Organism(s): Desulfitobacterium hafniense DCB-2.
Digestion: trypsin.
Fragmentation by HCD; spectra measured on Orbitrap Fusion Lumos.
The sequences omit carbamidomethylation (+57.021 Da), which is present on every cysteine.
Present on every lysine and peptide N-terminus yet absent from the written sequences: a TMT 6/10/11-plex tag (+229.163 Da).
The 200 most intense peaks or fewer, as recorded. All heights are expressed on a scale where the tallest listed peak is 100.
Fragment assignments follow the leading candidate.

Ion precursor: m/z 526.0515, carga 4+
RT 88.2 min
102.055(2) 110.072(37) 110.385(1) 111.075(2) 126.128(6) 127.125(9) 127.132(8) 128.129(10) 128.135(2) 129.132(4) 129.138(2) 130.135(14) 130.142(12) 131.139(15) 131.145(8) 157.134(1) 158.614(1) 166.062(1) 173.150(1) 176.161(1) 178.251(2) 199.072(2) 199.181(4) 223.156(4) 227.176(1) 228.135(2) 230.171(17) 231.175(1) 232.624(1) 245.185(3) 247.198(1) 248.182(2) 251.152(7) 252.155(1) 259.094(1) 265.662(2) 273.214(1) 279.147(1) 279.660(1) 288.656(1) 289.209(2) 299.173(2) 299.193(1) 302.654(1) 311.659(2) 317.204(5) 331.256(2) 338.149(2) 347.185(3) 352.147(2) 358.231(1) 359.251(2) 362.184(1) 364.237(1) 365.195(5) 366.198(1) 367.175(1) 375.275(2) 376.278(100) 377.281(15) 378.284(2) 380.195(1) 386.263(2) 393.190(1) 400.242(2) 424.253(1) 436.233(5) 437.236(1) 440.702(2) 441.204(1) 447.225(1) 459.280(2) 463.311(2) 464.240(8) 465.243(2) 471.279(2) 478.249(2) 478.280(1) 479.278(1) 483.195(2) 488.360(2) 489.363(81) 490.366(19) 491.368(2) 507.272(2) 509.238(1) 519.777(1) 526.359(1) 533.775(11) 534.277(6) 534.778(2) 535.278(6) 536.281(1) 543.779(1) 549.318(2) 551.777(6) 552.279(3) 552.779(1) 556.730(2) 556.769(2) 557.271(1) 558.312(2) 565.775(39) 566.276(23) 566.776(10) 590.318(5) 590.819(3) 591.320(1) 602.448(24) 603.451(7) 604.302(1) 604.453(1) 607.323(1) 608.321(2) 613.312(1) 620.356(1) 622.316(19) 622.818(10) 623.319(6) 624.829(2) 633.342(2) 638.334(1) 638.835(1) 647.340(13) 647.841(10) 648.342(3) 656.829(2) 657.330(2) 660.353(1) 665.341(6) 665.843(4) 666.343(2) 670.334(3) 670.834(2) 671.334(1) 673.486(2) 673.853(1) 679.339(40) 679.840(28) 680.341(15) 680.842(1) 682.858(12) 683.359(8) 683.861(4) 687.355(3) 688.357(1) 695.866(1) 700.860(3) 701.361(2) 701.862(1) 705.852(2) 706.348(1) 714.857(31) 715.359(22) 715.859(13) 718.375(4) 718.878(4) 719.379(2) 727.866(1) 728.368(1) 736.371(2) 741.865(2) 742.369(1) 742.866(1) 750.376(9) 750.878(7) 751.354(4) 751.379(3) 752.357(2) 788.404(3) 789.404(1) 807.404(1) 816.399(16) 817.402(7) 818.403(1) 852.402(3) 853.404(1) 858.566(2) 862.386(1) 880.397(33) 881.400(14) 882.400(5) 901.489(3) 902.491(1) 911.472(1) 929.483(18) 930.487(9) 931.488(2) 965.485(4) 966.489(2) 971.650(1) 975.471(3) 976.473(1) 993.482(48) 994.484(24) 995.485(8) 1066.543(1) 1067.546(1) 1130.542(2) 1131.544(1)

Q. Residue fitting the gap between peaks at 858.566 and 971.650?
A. Subtraction gives 113.084, which matches the residue mass of leucine or isoleucine (L/I) (113.084).

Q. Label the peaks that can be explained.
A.
m/z 102.06: imm. E
m/z 110.07: imm. H
m/z 111.08: imm. H 13C
m/z 126.13: reporter
m/z 127.13: reporter
m/z 127.13: reporter
m/z 128.13: reporter
m/z 128.14: reporter
m/z 129.13: reporter
m/z 129.14: reporter
m/z 130.14: reporter
m/z 130.14: reporter
m/z 131.14: reporter
m/z 131.15: reporter
m/z 199.18: int LL-CO
m/z 223.16: int IH-CO
m/z 227.18: int LL
m/z 228.14: int LN
m/z 230.17: cleaved tag
m/z 231.18: cleaved tag 13C
m/z 245.19: y2(2+)
m/z 251.15: int IH
m/z 252.16: int IH 13C
m/z 259.09: int EE
m/z 289.21: a1
m/z 299.17: int LNA
m/z 317.20: b1
m/z 359.25: y1-NH3
m/z 362.18: int EIH-H2O
m/z 364.24: int IHL
m/z 365.20: int HLN
m/z 366.20: int HLN 13C
m/z 376.28: y1
m/z 377.28: y1 13C
m/z 378.28: y1 13C2
m/z 380.20: int EIH
m/z 400.24: b2-CH4SO
m/z 436.23: int HLNA
m/z 437.24: int HLNA 13C
m/z 464.24: b2
m/z 465.24: b2 13C
m/z 471.28: b3-CH4SO
m/z 478.28: int IHLN
m/z 489.36: y2
m/z 490.37: y2 13C
m/z 491.37: y2 13C2
m/z 509.24: int EEIH
m/z 556.77: b8-H2O(2+)
m/z 557.27: b8-H2O(2+) 13C
m/z 558.31: b4-CH4SO
m/z 565.78: b8(2+)
m/z 566.28: b8(2+) 13C
m/z 566.78: b8(2+) 13C2
m/z 602.45: y3
m/z 603.45: y3 13C
m/z 604.30: b4-H2O
m/z 604.45: y3 13C2
m/z 613.31: b9-H2O(2+)
m/z 622.32: b4
m/z 623.32: b4 13C
m/z 670.33: b10-H2O(2+)
m/z 670.83: b10-H2O(2+) 13C
m/z 671.33: b10-H2O(2+) 13C2
m/z 673.49: y4
m/z 679.34: b10(2+)
m/z 679.84: b10(2+) 13C
m/z 680.34: b10(2+) 13C2
m/z 680.84: b10(2+) 13C3
m/z 687.36: b5-CH4SO
m/z 688.36: b5-CH4SO 13C
m/z 705.85: b11-H2O(2+)
m/z 706.35: b11-H2O(2+) 13C
m/z 714.86: b11(2+)
m/z 715.36: b11(2+) 13C
m/z 715.86: b11(2+) 13C2
m/z 741.87: b12-NH3(2+)
m/z 742.37: b12-NH3(2+) 13C
m/z 742.87: b12-NH3(2+) 13C2
m/z 750.38: b12(2+)
m/z 750.88: b12(2+) 13C
m/z 751.35: b5
m/z 751.38: b12(2+) 13C2
m/z 752.36: b5 13C
m/z 816.40: b6-CH4SO
m/z 817.40: b6-CH4SO 13C
m/z 818.40: b6-CH4SO 13C2
m/z 852.40: a6
m/z 853.40: a6 13C
m/z 858.57: y6
m/z 862.39: b6-H2O
m/z 880.40: b6
m/z 881.40: b6 13C
m/z 882.40: b6 13C2
m/z 929.48: b7-CH4SO
m/z 930.49: b7-CH4SO 13C
m/z 931.49: b7-CH4SO 13C2
m/z 965.49: a7
m/z 966.49: a7 13C
m/z 971.65: y7
m/z 975.47: b7-H2O
m/z 976.47: b7-H2O 13C
m/z 993.48: b7
m/z 994.48: b7 13C
m/z 995.49: b7 13C2
m/z 1066.54: b8-CH4SO
m/z 1067.55: b8-CH4SO 13C
m/z 1130.54: b8
m/z 1131.54: b8 13C

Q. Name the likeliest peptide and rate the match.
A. SM[Oxidation]ASEEIHLNAALLK - confident, 99%